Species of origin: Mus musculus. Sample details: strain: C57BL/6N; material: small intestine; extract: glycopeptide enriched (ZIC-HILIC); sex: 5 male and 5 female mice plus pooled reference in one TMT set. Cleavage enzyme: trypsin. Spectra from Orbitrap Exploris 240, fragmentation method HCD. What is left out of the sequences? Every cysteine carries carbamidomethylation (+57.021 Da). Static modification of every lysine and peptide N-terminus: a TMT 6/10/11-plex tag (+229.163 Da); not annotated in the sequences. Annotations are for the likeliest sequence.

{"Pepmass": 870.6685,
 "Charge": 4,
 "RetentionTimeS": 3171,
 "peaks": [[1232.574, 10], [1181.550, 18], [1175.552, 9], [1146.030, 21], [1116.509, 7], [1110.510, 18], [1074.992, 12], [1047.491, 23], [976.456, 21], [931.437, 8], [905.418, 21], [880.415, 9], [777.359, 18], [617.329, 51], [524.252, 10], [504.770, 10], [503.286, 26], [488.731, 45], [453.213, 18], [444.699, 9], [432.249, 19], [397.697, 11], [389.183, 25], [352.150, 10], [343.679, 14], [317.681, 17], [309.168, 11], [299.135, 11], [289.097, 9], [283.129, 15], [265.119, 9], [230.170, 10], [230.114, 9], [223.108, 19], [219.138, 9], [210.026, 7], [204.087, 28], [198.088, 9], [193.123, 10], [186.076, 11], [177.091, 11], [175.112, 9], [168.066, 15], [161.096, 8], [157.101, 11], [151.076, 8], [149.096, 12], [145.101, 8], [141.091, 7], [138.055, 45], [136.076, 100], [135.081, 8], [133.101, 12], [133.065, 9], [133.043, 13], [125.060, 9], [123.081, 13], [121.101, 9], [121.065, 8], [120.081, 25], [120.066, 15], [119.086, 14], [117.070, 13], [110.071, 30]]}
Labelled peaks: y1+ +T 120.066, y2+ +Y 283.129, b2+ +AM 432.249, b3+ +A 503.286, b4+ +N 617.329, b5+ +C 777.359, b6+ +Q 905.418, b7+ +A 976.456, b8+ +A 1047.491, b9+ +Q 1175.552, b10+ +G 1232.574, b14++ 880.415, b19++ 1074.992, b20++ +A 1110.510, b21++ +A 1146.030, b22++ +A 1181.550, y2-H2O+ 265.119, y3-H2O+ 352.150, internal TQ 230.114, internal CQ 289.097, imm. H 110.071, imm. F 120.081, imm. C(cam) 133.043, imm. Y 136.076, tag ion 230.170
Possible sequences: {"AMANCQAAQGQYVHTGSSGAAATQSLFTASYT": 0.99}
PTMs: only the fixed ones | Formula: C144[13C]4H228N41[15N]O51S2 | Calculated monoisotopic mass: 3478.6085 Da | Error: +10.5 ppm | Intensity explained: 50% | Bonds covered: 16 of 31 | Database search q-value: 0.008 | Observed mass: 3478.645 Da | Residues the ladder does not order: A1-M2, Q11-H14, T15-G19, T23-S30